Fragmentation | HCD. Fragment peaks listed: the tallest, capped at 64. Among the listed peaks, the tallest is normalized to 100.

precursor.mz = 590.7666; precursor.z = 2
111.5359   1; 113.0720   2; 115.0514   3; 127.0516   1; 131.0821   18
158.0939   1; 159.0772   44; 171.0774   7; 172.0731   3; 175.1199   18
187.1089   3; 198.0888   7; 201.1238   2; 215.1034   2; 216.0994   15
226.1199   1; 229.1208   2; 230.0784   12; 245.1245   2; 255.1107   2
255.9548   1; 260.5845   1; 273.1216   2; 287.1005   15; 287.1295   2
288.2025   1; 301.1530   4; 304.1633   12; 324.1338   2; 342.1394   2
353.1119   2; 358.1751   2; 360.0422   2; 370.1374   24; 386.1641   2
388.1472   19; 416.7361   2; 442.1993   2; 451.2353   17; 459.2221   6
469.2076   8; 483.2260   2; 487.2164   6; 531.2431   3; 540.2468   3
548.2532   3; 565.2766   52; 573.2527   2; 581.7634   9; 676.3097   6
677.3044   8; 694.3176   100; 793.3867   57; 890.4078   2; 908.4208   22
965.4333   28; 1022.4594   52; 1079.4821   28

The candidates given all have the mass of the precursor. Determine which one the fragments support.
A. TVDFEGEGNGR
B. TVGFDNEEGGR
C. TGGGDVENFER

C
Matched b and y ions per candidate: 4 for A, 4 for B and 17 for C.

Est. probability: 0.99
Matched peaks:
mz,ion
694.3176,y5
793.3867,y6
1022.4594,y9
565.2766,y4
159.0772,b2
1079.4821,y10
965.4333,y8
370.1374,b5-H2O
908.4208,y7
388.1472,b5
175.1199,y1
131.0821,a2
451.2353,y3
287.1005,internal-GGGD
216.0994,b3
230.0784,internal-GGD
304.1633,y2
581.7634,prec-H2O++
469.2076,b6-H2O
198.0888,b3-H2O
487.2164,b6
459.2221,a6
676.3097,y5-H2O
187.1089,internal-DV-CO
531.2431,y10-H2O++
540.2468,y10++
115.0514,internal-GG
548.2532,y4-NH3
172.0731,internal-GGG
483.2260,y8++
273.1216,b4
890.4078,y7-H2O
215.1034,internal-DV
229.1208,internal-VE
245.1245,a4
201.1238,internal-VE-CO
255.1107,b4-H2O
158.0939,y1-NH3